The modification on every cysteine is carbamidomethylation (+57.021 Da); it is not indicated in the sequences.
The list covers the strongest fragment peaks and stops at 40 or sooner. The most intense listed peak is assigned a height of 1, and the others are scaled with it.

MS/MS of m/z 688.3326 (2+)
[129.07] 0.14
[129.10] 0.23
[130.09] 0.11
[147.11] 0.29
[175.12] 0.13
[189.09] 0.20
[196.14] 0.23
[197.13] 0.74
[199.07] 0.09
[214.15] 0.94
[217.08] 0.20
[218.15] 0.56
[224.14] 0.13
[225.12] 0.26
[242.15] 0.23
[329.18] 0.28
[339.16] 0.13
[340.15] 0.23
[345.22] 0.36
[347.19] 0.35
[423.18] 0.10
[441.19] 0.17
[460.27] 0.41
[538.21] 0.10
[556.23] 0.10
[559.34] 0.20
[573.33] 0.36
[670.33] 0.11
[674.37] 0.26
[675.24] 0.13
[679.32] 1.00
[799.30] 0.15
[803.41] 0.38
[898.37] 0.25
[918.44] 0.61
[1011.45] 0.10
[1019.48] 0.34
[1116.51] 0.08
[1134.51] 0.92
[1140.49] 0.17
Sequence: QIDTDEDVIEAK (confidence 99%)
Matched intensity: 76%
Bond coverage: 9 of 11
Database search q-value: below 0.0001
Taxon: Caenorhabditis elegans
Ions assigned: precursor-H2O++ = 679.32, a2+ = 214.15, y10+ = 1134.51, y8+ = 918.44, y2+ = 218.15, y7+ = 803.41, y3+ = 347.19, y9+ = 1019.48, y1+ = 147.11, a3+ = 329.18, b2-NH3+ = 225.12, y6+ = 674.37, b8-H2O+ = 898.37, y1-H2O+ = 129.10, b2+ = 242.15, b3-NH3+ = 340.15, internal-DT = 217.08, internal-DT-CO = 189.09, y5+ = 559.34, b4-NH3+ = 441.19, b10-H2O+ = 1140.49, b7-H2O+ = 799.30, b3-H2O+ = 339.16, b2-H2O+ = 224.14, y1-NH3+ = 130.09, b9-H2O+ = 1011.45, b5-NH3+ = 556.23, internal-DT-H2O = 199.07, y10-H2O+ = 1116.51

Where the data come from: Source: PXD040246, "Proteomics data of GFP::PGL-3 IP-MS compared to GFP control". Species: Caenorhabditis elegans. Sample details: material: embryos; treatment: heat stress (26 °C); extract: GFP-Trap immunoprecipitation. Proteins were subjected to digestion with trypsin. Data were collected with HCD fragmentation on Orbitrap Exploris 480.